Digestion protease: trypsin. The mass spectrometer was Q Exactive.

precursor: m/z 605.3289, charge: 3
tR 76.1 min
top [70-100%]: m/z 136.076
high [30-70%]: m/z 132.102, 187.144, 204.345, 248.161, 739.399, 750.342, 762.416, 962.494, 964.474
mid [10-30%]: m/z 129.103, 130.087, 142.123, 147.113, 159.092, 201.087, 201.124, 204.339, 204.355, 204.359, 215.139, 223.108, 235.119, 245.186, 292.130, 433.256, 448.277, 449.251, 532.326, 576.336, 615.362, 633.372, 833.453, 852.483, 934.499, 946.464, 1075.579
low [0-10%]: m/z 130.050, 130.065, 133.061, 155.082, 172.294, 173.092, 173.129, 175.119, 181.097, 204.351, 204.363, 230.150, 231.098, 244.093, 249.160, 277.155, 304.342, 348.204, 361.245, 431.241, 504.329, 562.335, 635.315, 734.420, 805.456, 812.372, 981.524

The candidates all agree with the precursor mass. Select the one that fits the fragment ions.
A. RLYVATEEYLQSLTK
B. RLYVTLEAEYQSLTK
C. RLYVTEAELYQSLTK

Pick C, RLYVTEAELYQSLTK. Counting the matched b and y ions gives 11 for A, 10 for B and 15 for C.

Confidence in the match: confident
Identified fragments: 147.113 y(1); 248.161 y(2); 361.245 y(3); 448.277 y(4); 576.336 y(5); 739.399 y(6); 852.483 y(7); 981.524 y(8); 433.256 b(3); 532.326 b(4); 633.372 b(5); 762.416 b(6); 833.453 b(7); 962.494 b(8); 1075.579 b(9); 129.103 y(1)-H2O; 130.087 y(1)-NH3; 230.150 y(2)-H2O; 615.362 b(5)-H2O; 504.329 a(4); 734.420 a(6); 805.456 a(7); 934.499 a(8); 173.092 internal-EA-CO; 173.129 internal-VT-CO; 187.144 internal-LT-CO; 201.087 internal-EA; 201.124 internal-VT; 215.139 internal-LT; 231.098 internal-TE; 249.160 internal-LY-CO; 277.155 internal-LY; 292.130 internal-YQ; 136.076 Imm-Y